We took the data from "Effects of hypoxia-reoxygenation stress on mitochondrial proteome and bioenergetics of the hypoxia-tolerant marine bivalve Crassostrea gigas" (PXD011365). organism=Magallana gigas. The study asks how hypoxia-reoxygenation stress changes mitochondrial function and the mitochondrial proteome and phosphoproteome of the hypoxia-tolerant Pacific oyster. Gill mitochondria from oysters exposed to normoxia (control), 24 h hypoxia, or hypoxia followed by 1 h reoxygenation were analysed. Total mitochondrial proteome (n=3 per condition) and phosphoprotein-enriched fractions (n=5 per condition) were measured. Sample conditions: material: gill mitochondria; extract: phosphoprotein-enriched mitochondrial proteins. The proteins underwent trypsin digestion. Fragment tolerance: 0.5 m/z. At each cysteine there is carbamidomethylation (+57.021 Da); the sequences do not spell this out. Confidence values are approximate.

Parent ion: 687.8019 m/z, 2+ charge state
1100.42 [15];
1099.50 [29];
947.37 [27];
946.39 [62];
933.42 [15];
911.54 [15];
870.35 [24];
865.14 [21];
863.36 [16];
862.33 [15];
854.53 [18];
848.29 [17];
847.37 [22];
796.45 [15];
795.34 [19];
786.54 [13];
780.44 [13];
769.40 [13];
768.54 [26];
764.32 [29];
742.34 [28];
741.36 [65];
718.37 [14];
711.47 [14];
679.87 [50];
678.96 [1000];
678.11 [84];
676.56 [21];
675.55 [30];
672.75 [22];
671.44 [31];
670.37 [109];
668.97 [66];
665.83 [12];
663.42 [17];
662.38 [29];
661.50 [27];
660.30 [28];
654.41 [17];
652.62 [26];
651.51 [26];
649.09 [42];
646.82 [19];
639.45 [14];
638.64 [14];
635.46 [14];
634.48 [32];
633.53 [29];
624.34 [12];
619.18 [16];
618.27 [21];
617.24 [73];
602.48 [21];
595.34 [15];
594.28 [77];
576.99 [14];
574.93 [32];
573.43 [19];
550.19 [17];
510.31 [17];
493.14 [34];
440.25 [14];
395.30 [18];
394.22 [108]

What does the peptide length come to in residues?
A total of 11 residues.

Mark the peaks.
678.96 parent-H2O++ | 394.22 y3 | 594.28 y5 | 617.24 b5-NH3 | 741.36 y6 | 1099.50 y9 | 764.32 b6-NH3 | 742.34 y6 isotope | 870.35 y7 | 618.27 b5-NH3 isotope | 395.30 y3 isotope | 595.34 y5 isotope | 1100.42 y9 isotope

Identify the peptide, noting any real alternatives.
1. QFDNEFTVSCK: 99%

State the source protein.
Fibropellin-1 (A0A8W8JHD7), residues 599 to 609 (other genes whose proteins hold it: 1).

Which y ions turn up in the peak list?
y3, y5, y6, y7 and y9.